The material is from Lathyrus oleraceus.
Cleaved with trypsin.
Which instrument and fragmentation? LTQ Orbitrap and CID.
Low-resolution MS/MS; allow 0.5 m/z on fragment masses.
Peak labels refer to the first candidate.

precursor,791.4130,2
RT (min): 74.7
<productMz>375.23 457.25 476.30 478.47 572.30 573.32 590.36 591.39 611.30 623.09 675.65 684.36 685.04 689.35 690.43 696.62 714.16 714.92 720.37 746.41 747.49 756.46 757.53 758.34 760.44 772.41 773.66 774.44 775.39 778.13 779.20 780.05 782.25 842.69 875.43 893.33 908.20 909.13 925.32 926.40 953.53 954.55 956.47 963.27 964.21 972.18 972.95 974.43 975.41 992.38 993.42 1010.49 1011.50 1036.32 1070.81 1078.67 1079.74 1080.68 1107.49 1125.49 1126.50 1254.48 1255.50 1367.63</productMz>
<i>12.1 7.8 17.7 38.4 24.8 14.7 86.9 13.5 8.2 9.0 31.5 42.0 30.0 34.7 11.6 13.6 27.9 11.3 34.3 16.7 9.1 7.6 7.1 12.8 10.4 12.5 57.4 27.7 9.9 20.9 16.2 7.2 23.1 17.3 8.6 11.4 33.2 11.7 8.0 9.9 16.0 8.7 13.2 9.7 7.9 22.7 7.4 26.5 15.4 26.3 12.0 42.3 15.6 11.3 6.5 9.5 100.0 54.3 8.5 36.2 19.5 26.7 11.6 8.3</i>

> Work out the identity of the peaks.
- 375.23: y3 +TVR
- 476.30: y4 +T
- 590.36: y5 +N
- 689.35: y6 +V
- 953.53: y8 +YT
- 1010.49: y9 +G
- 1125.49: y10 +D
- 1254.48: y11 +E
- 1367.63: y12 +L
- 684.36: y12^2
- 457.25: b4
- 572.30: b5 +D
- 893.33: b8 +GYT
- 992.38: b9 +V
- 772.41: y7-H2O
- 1107.49: y10-H2O
- 611.30: b6-H2O
- 875.43: b8-H2O
- 974.43: b9-H2O
- 782.25: parent-H2O^2
- 591.39: y5+i
- 690.43: y6+i
- 954.55: y8+i
- 975.41: b9-H2O+i
- 993.42: b9+i
- 1011.50: y9+i
- 1126.50: y10+i
- 1255.50: y11+i

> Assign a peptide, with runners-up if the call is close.
* TLLEDGYTVNTTVR (0.99)

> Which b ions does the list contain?
b4, b5, b8 and b9.

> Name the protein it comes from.
NAD-dependent epimerase/dehydratase domain-containing protein (KIW84_033837, A0A9D4XXX5, Pisum sativum), residues 50 to 63 (not unique: other genes encoding it, 1).

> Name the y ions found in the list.
y3, y4, y5, y6, y8, y9, y10, y11 and y12.

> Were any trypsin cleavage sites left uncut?
Zero missed sites.